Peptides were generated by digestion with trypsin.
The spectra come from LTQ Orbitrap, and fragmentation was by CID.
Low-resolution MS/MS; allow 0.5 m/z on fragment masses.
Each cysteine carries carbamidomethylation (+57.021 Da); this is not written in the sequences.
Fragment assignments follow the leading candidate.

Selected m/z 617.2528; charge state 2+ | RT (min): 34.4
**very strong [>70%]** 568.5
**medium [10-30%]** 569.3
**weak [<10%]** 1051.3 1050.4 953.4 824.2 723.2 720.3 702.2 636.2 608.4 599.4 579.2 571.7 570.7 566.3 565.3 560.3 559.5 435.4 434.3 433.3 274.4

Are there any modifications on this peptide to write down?
Yes, namely phosphorylation on S2.

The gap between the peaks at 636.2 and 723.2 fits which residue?
The gap equals 87.0 and corresponds to serine (S), which has a residue mass of 87.0.

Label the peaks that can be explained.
[(434.3, "y3"), (565.3, "y4"), (636.2, "y5"), (723.2, "y6"), (702.2, "b7-H3PO4"), (568.5, "precursor-H3PO4 2+"), (608.4, "precursor-H2O 2+"), (566.3, "y4 13C")]

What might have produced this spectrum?
IS(+79.97)ETSAMCVR [98%]

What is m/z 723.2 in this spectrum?
It is y6 at m/z 723.2: the last 6 residues (SAMCVR), charge 1+.